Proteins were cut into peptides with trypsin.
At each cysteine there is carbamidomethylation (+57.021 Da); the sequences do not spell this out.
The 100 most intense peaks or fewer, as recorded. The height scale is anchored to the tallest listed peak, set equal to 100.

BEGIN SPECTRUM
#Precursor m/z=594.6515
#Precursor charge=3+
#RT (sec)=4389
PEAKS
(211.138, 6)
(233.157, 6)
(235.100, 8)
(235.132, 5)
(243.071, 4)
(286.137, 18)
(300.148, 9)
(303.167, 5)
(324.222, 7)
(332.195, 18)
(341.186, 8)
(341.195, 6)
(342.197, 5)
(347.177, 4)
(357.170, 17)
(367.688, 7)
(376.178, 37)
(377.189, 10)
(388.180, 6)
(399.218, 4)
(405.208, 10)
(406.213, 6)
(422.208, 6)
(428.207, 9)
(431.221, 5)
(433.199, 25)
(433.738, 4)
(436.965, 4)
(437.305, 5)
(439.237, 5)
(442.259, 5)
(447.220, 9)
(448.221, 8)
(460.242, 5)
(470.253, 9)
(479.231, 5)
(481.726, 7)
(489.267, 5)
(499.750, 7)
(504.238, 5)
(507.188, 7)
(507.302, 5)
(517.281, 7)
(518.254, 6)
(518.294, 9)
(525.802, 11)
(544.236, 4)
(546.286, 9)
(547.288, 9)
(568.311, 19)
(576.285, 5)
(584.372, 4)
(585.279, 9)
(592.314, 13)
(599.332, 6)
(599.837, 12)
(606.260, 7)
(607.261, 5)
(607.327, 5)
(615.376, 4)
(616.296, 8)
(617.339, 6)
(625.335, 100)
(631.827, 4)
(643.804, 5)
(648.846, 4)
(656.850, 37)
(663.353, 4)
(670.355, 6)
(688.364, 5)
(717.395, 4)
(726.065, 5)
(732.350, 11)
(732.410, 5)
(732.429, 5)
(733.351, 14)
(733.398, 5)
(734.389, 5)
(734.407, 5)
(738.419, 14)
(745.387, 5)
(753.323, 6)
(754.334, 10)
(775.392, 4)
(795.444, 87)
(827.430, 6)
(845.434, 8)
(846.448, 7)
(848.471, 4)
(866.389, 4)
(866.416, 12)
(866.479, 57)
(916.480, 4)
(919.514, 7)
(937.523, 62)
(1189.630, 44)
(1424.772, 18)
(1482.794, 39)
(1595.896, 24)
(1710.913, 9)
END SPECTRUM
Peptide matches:
- ADLGIDFLAAGIGNIHGK - firm, 99%
Mods: none
Molecular formula: C80H128N22O24
Intensity explained: 54%
Backbone bonds with an ion: 14 of 17
Observed mass: 1780.933 Da
Termini: one end was not made by the enzyme
Residues the ladder does not order: N14-I15, H16-K18
Annotated peaks: int DLG = 286.137, b3 = 300.148, int FLA = 332.195, y3 = 341.195, b4 = 357.170, int DLGI = 399.218, int GNIH = 422.208, y9²⁺ = 433.738, a5 = 442.259, int DFLA = 447.220, b5 = 470.253, int IDFL = 489.267, y11-NH3²⁺ = 517.281, y11²⁺ = 525.802, y5 = 568.311, b6 = 585.279, y12²⁺ = 599.332, y6 = 625.335, y13²⁺ = 656.850, b7 = 732.350, y15-NH3²⁺ = 733.398, y7 = 738.419, y8 = 795.444, b8-H2O = 827.430, b8 = 845.434, y9 = 866.479, b9 = 916.480, y10 = 937.523, y15 = 1482.794, y16 = 1595.896, y17 = 1710.913